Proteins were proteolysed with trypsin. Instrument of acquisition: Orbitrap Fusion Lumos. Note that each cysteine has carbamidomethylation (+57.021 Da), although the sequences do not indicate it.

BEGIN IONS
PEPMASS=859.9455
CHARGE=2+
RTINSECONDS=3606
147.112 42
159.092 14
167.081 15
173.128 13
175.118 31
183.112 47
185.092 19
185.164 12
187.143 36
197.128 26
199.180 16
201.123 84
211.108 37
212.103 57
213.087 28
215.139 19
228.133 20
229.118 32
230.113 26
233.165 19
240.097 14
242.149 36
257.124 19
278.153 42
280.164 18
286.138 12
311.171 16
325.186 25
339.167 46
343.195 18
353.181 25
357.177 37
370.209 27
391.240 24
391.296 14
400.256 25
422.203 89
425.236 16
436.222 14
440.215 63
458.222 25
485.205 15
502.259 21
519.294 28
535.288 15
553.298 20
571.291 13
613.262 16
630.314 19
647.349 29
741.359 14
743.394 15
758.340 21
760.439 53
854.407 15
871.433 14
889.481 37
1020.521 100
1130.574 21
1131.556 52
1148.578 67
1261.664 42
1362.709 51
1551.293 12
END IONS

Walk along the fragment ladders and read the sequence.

With a charge of 2+, the precursor at m/z 859.9455 amounts to 1717.876 Da as a neutral molecule.

The y-ion series, read from the C-terminus, with a start of 19.018 (water plus a proton):
y1 147.112: +128.094 = K
y2 278.153: +131.041 = M
y3 391.240: +113.087 = L/I
y4 519.294: +128.054 = Q
y5 647.349: +128.055 = Q
y6 760.439: +113.090 = L/I
y7 889.481: +129.042 = E
y8 1020.521: +131.040 = M
y9 1148.578: +128.057 = Q
y10 1261.664: +113.086 = L/I
y11 1362.709: +101.045 = T
Step from the final y ion to the whole peptide (MH+): 356.17 = a stretch of undetermined residues

b-ion ladder, read starting at the N-terminus, from a single proton (1.007):
b2 229.118: +228.111 = a gap, perhaps D + L/I, or E + V, or M + P
b3 357.177: +128.059 = Q
b4 458.222: +101.045 = T

Partial sequence: [228.111 Da]QTLQMELQQLMK. Mass does not tell L from I, so L stands for either.

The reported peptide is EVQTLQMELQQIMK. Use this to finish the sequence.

228.111 = EV (calculated 228.111)
The peptide's calculated mass is 1717.874 Da.

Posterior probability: 99%
Annotation: 147.112 = y1, 187.143 = internal TL-CO, 197.128 = internal TL-H2O, 201.123 = a2, 211.108 = b2-H2O, 212.103 = internal QT-H2O, 215.139 = internal TL, 228.133 = internal VQ, 229.118 = b2, 230.113 = internal QT, 242.149 = internal LQ, 257.124 = internal QQ, 278.153 = y2, 325.186 = internal QTL-H2O, 339.167 = b3-H2O, 343.195 = internal QTL, 357.177 = b3, 370.209 = internal LQQ, 391.240 = y3, 440.215 = b4-H2O, 458.222 = b4, 519.294 = y4, 553.298 = b5-H2O, 647.349 = y5, 760.439 = y6, 889.481 = y7, 1020.521 = y8, 1130.574 = y9-H2O, 1131.556 = y9-NH3, 1148.578 = y9, 1261.664 = y10, 1362.709 = y11